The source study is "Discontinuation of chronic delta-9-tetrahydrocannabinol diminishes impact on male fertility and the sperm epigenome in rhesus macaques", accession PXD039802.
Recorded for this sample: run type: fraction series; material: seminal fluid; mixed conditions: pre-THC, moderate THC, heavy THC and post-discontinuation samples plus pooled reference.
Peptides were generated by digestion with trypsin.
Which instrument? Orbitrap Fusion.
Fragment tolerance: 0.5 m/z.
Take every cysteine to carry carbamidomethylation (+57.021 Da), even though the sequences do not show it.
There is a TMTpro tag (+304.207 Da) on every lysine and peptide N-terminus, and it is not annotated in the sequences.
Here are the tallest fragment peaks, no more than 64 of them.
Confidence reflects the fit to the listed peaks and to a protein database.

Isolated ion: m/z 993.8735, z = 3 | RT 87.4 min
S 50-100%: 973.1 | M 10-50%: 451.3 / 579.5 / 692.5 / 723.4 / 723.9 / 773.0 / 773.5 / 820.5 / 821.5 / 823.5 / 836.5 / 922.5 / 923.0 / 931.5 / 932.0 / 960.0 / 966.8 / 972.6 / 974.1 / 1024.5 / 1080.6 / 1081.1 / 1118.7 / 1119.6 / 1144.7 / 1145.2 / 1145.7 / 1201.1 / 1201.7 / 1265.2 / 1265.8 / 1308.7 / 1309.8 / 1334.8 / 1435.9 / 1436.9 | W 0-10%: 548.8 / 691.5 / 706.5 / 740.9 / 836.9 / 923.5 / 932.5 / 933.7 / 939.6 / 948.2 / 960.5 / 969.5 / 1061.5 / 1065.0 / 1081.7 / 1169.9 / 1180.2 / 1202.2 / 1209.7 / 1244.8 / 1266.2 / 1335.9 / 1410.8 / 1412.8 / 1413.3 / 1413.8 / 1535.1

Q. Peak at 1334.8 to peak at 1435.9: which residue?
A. Observed difference: 101.1. Matching residue: threonine (T). Residue mass: 101.0.

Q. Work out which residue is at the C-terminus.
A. K, lysine.

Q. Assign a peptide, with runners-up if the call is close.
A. SNTVM[+15.9949]NELVHVTSEGAGLQLQK
Assignment confidence: confident, 99%
Alternative assignments: none

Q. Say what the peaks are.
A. 451.3 y1; 579.5 y2; 692.5 y3; 820.5 y4; 933.7 y5; 1118.7 y8; 1334.8 y10; 1435.9 y11; 1535.1 y12; 836.9 y13(2+); 706.5 b4; 1209.7 b8; 1308.7 b9; 723.4 b10(2+); 773.0 b11(2+); 823.5 b12(2+); 931.5 b14(2+); 960.0 b15(2+); 1080.6 b18(2+); 1144.7 b19(2+); 1201.1 b20(2+); 1265.2 b21(2+); 972.6 y6-H2O; 922.5 b14-H2O(2+); 939.6 a6; 821.5 y4+i; 1119.6 y8+i; 1309.8 b9+i; 1335.9 y10+i; 1436.9 y11+i

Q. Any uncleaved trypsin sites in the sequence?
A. No.